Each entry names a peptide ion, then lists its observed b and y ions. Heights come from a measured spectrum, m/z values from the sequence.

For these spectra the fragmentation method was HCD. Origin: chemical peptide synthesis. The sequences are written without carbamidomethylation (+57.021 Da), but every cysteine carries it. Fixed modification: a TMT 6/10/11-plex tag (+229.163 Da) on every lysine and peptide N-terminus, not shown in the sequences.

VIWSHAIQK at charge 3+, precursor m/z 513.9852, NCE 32
1) 426.750	100% b5^2
2) 504.334	93% y2
3) 462.269	92% b6^2
4) 617.418	78% y3
5) 715.434	72% b4
6) 688.456	60% y4
7) 376.276	37% y1
8) 413.261	37% y5^2
9) 628.402	18% b3
10) 518.811	17% b7^2
11) 442.323	14% b2
12) 329.239	9% b1
13) 582.840	6% b8^2
14) 852.493	4% b5
15) 252.671	3% y2^2
16) 456.777	3% y6^2
17) 825.514	3% y5
18) 309.213	2% y3^2
19) 606.359	2% y8^2
20) 923.530	2% b6
21) 549.817	1% y7^2
22) 912.546	1% y6
23) 1036.614	1% b7

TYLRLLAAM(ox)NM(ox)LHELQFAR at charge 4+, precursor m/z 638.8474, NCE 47
1) 566.358	100% b8^2
2) 763.410	100% y6
3) 634.367	89% y5
4) 175.119	73% y1
5) 900.469	47% y7
6) 530.839	42% b7^2
7) 494.281	33% b2
8) 382.237	30% b4^2
9) 521.283	30% y4
10) 639.876	30% b9^2
11) 696.897	27% b10^2
12) 393.224	26% y3
13) 450.738	23% y7^2
14) 331.218	21% b1
15) 607.365	21% b3
16) 495.321	17% b6^2
17) 1013.553	12% y8
18) 246.156	11% y2
19) 438.779	8% b5^2
20) 1131.709	6% b8

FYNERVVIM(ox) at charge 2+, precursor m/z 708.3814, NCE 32
1) 625.858	100% b8^2
2) 569.316	74% b7^2
3) 470.248	43% b5^2
4) 377.239	22% b1
5) 783.387	22% b4
6) 166.053	21% y1
7) 519.782	19% b6^2
8) 540.302	14% b2
9) 1039.524	14% y8
10) 279.137	11% y2
11) 633.375	10% y5
12) 1137.625	10% b7
13) 762.418	4% y6
14) 876.461	4% y7
15) 1250.709	4% b8
16) 939.489	3% b5

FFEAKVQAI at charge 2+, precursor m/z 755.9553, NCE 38
1) 654.889	100% b7^2
2) 541.326	58% b5^2
3) 377.239	51% b1
4) 590.860	40% b6^2
5) 653.350	40% b3
6) 690.408	38% b8^2
7) 1134.672	22% y8
8) 858.561	21% y6
9) 724.387	20% b4
10) 524.307	19% b2
11) 787.524	13% y5
12) 987.604	10% y7
13) 1180.713	5% b6
14) 132.102	4% y1
15) 1081.645	3% b5

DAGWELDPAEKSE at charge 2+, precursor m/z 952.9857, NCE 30
1) 889.483	100% y6
2) 1016.489	95% b7
3) 788.378	15% b5
4) 835.943	14% b11^2
5) 345.197	12% b1
6) 1004.510	11% y7
7) 592.350	10% y3
8) 879.459	10% b12^2
9) 901.462	10% b6
10) 1117.594	10% y8
11) 659.335	9% b4
12) 1246.636	8% y9
13) 416.234	7% b2
14) 473.256	7% b3
15) 1560.774	6% y12
16) 1313.621	5% b10
17) 1489.737	5% y11
18) 721.393	3% y4
19) 1432.716	3% y10
20) 792.430	2% y5
21) 1184.578	2% b9

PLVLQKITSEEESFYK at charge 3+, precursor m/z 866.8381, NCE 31
1) 1030.588	100% b14^2
2) 376.276	97% y1
3) 625.934	68% b7^2
4) 913.537	66% b12^2
5) 849.016	62% b11^2
6) 569.392	59% b6^2
7) 773.440	49% y4
8) 676.458	48% b8^2
9) 784.495	41% b10^2
10) 957.053	39% b13^2
11) 974.027	37% y12^2
12) 1247.599	35% y8
13) 1080.104	34% y14^2
14) 1348.647	34% y9
15) 902.482	31% y5
16) 1112.119	28% b15^2
17) 440.307	25% b2
18) 909.998	24% y11^2
19) 652.460	18% b4
20) 686.407	18% y3
21) 719.974	18% b9^2
22) 1136.646	18% y15^2
23) 1160.567	18% y7
24) 1461.731	17% y10

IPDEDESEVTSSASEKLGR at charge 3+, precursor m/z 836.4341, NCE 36
1) 1083.024	100% y18^2
2) 343.254	81% b1
3) 1264.706	25% y10
4) 854.949	21% y14^2
5) 976.984	20% y16^2
6) 1144.521	20% b8
7) 555.334	18% b3
8) 799.404	18% b5
9) 1163.658	15% y9
10) 928.446	12% b6
11) 682.391	11% y11^2
12) 790.428	11% y13^2
13) 1076.626	10% y8
14) 632.857	9% y10^2
15) 175.119	8% y1
16) 351.745	8% y4^2
17) 684.377	7% b4
18) 912.463	7% y15^2
19) 918.557	7% y6
20) 989.594	7% y7
21) 1015.478	7% b7
22) 1363.774	7% y11
23) 1167.092	6% b18^2
24) 582.333	5% y9^2
25) 1034.498	5% y17^2
26) 1243.589	5% b9
27) 232.140	4% y2
28) 702.482	4% y4
29) 746.912	4% y12^2
30) 1579.849	4% y13
31) 345.224	3% y3
32) 538.817	3% y8^2
33) 1492.817	3% y12
34) 459.782	2% y6^2
35) 495.301	2% y7^2
36) 1082.039	2% b16^2
37) 440.307	1% b2
38) 1344.637	1% b10

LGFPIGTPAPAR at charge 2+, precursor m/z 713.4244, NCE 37
1) 879.505	100% y9
2) 547.344	89% b3
3) 1083.595	79% y11
4) 400.276	61% b2
5) 343.254	43% b1
6) 175.119	35% y1
7) 915.550	31% b7
8) 511.299	26% y5
9) 669.368	21% y7
10) 757.481	19% b5
11) 814.502	17% b6
12) 1026.573	16% y10
13) 343.209	14% y3
14) 782.452	7% y8
15) 644.397	6% b4
16) 612.346	5% y6
17) 414.246	2% y4
18) 440.256	2% y9^2
19) 246.156	1% y2
20) 1012.603	1% b8

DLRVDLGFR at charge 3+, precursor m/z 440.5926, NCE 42
1) 345.197	100% b1
2) 492.293	77% y4
3) 414.742	62% b5^2
4) 488.290	58% y8^2
5) 175.119	55% y1
6) 307.695	24% b3^2
7) 379.209	24% y3
8) 458.281	24% b2
9) 607.320	24% y5
10) 499.795	19% b7^2
11) 706.388	18% y6
12) 322.187	6% y2
13) 431.748	5% y7^2
14) 471.285	5% b6^2
15) 357.229	3% b4^2